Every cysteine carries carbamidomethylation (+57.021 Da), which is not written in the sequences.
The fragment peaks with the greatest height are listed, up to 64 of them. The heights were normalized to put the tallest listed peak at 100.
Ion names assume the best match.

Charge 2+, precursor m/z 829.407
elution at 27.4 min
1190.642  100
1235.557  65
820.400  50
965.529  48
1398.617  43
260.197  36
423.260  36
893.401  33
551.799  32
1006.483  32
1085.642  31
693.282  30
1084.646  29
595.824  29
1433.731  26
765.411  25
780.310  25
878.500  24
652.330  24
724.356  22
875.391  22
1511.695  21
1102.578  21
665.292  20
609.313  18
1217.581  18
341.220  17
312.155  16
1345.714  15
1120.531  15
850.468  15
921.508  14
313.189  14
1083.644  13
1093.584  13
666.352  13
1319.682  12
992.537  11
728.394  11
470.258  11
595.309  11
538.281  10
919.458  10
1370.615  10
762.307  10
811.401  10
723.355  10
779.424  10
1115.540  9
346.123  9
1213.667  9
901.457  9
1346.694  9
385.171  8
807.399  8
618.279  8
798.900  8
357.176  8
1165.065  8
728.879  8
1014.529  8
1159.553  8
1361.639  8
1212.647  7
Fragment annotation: 260.197 -> y2 +LK, 423.260 -> y3 +Y, 538.281 -> y4 +D, 652.330 -> y5 +N, 765.411 -> y6 +L, 878.500 -> y7 +L, 965.529 -> y8 +S, 1102.578 -> y9 +H, 551.799 -> y9^2, 609.313 -> y10^2 +D, 724.356 -> y12^2 +TE, 312.155 -> b3 +(-17.03)-QVT, 693.282 -> b6 +EDH, 780.310 -> b7 +S, 893.401 -> b8 +L, 1006.483 -> b9 +L, 1120.531 -> b10 +N, 1235.557 -> b11 +D, 618.279 -> b11^2, 1398.617 -> b12 +Y, 1511.695 -> b13 +L, 762.307 -> b7-18, 875.391 -> b8-18, 665.292 -> a6, 1370.615 -> a12, 820.400 -> precursor-18^2, 341.220 -> int LLN, 346.123 -> int TED
ID: (-17.03)-QVTEDHSLLNDYLK (99%)
Formula: C73H112N18O26
Bonds covered: 12 of 13
Neutral mass: 1656.799 Da

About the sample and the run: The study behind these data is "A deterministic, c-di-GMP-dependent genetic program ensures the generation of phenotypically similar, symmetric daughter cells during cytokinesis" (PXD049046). Organism: Myxococcus xanthus. Experimental condition: material: cells; treatment: biotin 100 µM and cephalexin 35 µg/ml; time: 4 h; medium: 1% CTT liquid medium; extract: streptavidin enrichment of biotinylated proteins, on-bead tryptic digest. Peptides were generated by digestion with trypsin. Instrument and fragmentation method: Orbitrap Exploris 480, HCD.